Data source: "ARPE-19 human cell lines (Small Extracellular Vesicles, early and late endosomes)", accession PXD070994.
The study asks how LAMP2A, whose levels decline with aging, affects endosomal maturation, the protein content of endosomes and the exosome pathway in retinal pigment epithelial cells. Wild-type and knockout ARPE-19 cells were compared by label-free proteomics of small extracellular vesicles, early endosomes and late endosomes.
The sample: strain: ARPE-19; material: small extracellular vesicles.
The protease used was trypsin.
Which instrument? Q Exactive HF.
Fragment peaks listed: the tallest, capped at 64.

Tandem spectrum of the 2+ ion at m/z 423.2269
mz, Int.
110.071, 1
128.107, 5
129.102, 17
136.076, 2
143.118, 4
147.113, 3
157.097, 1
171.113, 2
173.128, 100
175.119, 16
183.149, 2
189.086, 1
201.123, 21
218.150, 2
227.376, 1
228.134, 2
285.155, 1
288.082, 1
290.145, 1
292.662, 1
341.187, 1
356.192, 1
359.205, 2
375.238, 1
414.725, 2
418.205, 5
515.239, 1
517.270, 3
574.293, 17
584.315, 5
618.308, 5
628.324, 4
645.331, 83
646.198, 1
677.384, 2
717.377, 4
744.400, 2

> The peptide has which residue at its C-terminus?
It is arginine (R).

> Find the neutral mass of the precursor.
Taking the proton mass 1.00728 off the m/z and then multiplying by 2 gives 844.439 Da.

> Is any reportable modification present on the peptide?
Nope.

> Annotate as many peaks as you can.
175.12 = y1 +R; 290.15 = y2 +D; 418.21 = y3 +Q; 517.27 = y4 +V; 574.29 = y5 +G; 645.33 = y6 +A; 744.40 = y7 +V; 201.12 = b2 +TV; 173.13 = a2; 129.10 = internal GV-CO; 143.12 = internal VA-CO; 157.10 = internal GV; 171.11 = internal VA; 228.13 = internal VQ; 285.16 = internal GVQ; 356.19 = internal AGVQ

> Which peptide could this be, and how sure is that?
TVAGVQDR
Confidence: high